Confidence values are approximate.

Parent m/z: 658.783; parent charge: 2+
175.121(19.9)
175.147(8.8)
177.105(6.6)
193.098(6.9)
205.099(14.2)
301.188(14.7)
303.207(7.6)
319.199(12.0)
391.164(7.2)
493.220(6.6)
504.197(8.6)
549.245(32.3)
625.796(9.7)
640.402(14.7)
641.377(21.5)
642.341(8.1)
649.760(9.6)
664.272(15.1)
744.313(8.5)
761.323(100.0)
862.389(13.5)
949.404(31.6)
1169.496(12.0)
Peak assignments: 549.245 = y5+, 664.272 = y6+ +D, 761.323 = y7+ +P, 949.404 = y9+ +ST, 1169.496 = y11+ +GY, 205.099 = b2+ +FG, 177.105 = a2+
Rank 1: FGYSTPDGGC[Carbamidomethyl]QK
Assignment confidence: 99%
Runners-up: none close
Modifications: carbamidomethylation on C10
Chemical formula: C56H81N15O20S
Precursor neutral mass: 1315.551 Da

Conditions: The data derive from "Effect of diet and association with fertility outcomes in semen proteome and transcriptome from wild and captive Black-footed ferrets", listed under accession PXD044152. Source organism: Mustela nigripes. The sample: material: semen (pooled by diet group); method: C18 nanoLC 60 min, Orbitrap Exploris 480, data-dependent acquisition. The protease used was trypsin.